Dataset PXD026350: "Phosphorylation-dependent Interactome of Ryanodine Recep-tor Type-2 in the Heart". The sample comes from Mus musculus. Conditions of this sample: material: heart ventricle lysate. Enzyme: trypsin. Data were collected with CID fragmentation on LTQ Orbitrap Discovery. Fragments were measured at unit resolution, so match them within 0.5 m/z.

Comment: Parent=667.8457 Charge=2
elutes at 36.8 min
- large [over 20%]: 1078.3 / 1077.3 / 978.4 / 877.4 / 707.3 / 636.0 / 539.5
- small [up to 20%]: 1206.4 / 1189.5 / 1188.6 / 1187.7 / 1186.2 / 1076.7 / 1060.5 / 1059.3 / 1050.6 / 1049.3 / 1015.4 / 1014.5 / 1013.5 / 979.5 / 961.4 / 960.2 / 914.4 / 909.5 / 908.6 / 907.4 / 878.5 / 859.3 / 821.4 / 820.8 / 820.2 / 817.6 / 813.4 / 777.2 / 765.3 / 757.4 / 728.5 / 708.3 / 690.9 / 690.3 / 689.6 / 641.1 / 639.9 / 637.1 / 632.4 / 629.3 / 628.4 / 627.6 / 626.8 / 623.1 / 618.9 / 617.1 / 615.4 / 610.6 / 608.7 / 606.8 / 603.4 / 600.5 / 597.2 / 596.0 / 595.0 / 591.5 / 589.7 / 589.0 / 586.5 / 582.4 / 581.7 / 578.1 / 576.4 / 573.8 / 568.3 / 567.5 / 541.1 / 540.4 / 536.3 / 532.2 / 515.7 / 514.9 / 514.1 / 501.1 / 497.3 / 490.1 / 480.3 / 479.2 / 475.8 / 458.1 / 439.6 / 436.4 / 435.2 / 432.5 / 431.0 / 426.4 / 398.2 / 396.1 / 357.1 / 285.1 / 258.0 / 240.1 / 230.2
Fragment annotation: 978.4 is y8, 1077.3 is y9, 877.4 is y7, 707.3 is y5, 1078.3 is y9 isotope, 539.5 is y9^2, 230.2 is a2, 258.0 is b2, 357.1 is b3, 1059.3 is y9-H2O, 979.5 is y8 isotope, 820.2 is y6, 497.3 is b5-H2O, 1188.6 is b10, 878.5 is y7 isotope, 458.1 is b4, 578.1 is y4, 240.1 is b2-H2O, 757.4 is b7, 708.3 is y5 isotope, 1189.5 is b10 isotope
Possible peptides:
1. [Carbamidomethyl]-TVVTGIEM[Oxidation]FHK	moderate, 65%
2. none of these	very weak, 35%
Precursor neutral mass: 1333.677 Da